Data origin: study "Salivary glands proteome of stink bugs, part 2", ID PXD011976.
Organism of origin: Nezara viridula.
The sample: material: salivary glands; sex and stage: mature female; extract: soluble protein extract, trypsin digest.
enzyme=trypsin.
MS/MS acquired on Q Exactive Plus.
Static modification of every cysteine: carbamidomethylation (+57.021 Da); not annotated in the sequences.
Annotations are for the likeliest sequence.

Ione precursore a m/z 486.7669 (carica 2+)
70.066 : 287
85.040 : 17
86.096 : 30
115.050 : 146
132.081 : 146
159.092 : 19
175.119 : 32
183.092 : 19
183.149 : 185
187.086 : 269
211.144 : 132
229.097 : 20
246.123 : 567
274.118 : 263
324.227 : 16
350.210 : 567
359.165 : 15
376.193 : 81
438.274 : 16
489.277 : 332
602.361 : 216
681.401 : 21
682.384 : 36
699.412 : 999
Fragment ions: imm P at 70.07 | imm L/I at 86.10 | imm W at 159.09 | y1 at 175.12 | internal PL-CO at 183.15 | internal PL at 211.14 | a2 at 246.12 | b2 at 274.12 | internal PLL at 324.23 | y6 2+ at 350.21 | y3-NH3 at 359.17 | y3 at 376.19 | y4 at 489.28 | y5 at 602.36 | y6-H2O at 681.40 | y6-NH3 at 682.38 | y6 at 699.41
Sequence: SWPLLNSR
ID confidence: 99%
PTMs: none; Calculated monoisotopic mass: 971.5189 Da; Matched intensity: 86%; Backbone bonds with an ion: 5 of 7; Precursor neutral mass: 971.519 Da; Order not shown by the fragments: S1-W2, N6-S7